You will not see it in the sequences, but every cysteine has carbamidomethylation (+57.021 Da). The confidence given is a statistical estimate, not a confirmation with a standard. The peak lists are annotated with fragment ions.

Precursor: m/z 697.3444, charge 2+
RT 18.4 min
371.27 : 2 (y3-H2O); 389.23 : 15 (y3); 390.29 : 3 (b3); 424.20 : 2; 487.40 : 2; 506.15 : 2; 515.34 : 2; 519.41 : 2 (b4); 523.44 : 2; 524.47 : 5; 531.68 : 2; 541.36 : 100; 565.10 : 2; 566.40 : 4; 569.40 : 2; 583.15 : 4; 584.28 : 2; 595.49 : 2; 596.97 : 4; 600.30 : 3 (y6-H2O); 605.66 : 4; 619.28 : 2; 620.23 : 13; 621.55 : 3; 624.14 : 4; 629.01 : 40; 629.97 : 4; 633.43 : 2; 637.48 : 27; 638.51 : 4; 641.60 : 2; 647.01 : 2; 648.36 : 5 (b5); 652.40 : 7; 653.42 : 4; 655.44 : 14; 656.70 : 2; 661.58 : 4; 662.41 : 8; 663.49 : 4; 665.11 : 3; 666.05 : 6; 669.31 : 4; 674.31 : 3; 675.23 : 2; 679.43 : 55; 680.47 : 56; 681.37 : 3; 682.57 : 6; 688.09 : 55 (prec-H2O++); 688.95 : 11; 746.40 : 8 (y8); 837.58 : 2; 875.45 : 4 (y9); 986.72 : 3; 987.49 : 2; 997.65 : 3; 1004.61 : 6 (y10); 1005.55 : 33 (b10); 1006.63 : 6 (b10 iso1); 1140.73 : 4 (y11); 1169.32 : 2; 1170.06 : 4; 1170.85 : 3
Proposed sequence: SR[+10.0083]K[+8.0142]EEGAGGDFGR[+10.0083] [99%]
Modifications: a heavy SILAC label on R2, a heavy SILAC label on K3 and a heavy SILAC label on R13
Formula: C37[13C]18H88N10[15N]10O21
Calculated monoisotopic mass: 1392.6740 Da
Intensity explained: 24%
Bonds covered: 5 of 12
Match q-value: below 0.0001

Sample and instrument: The sample was sourced from Staphylococcus aureus subsp. aureus str. Newman. Glass-bead lysis, TCEP reduction, iodoacetamide alkylation, tryptic in-solution digest, C18 ZipTip desalting; nanoLC (20 cm C18, 180 min acetonitrile gradient) on Orbitrap Elite/Velos Pro, full scan at 60,000 resolution, top-20 CID MS/MS in ion trap. Proteins were subjected to digestion with trypsin. For these spectra the fragmentation method was CID. Fragments were measured at unit resolution, so match them within 0.5 m/z.